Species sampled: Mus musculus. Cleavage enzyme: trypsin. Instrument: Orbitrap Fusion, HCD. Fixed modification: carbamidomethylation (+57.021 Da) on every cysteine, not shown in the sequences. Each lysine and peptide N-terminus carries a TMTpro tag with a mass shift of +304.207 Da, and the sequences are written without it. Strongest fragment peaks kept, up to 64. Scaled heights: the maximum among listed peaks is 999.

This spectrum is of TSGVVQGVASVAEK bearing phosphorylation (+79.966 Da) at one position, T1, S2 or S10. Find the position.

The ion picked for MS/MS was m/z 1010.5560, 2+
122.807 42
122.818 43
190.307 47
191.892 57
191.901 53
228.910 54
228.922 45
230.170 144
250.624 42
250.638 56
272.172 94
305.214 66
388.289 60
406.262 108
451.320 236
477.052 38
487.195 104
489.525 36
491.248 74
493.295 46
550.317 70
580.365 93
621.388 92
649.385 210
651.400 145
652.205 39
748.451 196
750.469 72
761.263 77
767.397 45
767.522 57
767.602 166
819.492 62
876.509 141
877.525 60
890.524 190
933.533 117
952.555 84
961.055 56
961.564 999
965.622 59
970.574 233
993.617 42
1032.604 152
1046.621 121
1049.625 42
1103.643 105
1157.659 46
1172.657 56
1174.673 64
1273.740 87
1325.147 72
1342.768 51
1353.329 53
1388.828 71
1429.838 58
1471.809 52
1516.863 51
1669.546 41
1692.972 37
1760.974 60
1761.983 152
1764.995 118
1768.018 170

Looking at b4+ at 649.385, b5+ at 748.451 and b8+ at 1032.604, the match is with S10, not with S2. A fit to b4+ at 649.385, b5+ at 748.451 and b8+ at 1032.604 is obtained with S10 and not with T1. The site is S10: TSGVVQGVAS(+79.97)VAEK.

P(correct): 99%
Interpreted peaks: 305.214 -> cleaved tag, 406.262 -> b1+, 451.320 -> y1+, 493.295 -> b2+, 550.317 -> b3+, 580.365 -> y2+, 621.388 -> a4+, 649.385 -> b4+, 651.400 -> y3+, 748.451 -> b5+, 750.469 -> y4+, 819.492 -> y5-H3PO4+, 876.509 -> b6+, 890.524 -> y6-H3PO4+, 933.533 -> b7+, 961.564 -> p-H3PO4++, 1032.604 -> b8+, 1046.621 -> y8-H3PO4+, 1103.643 -> b9+, 1172.657 -> b10-H3PO4+, 1174.673 -> y9-H3PO4+, 1273.740 -> y10-H3PO4+, 1342.768 -> b12-H3PO4+, 1429.838 -> y12-H3PO4+, 1471.809 -> b13-H3PO4+, 1516.863 -> y13-H3PO4+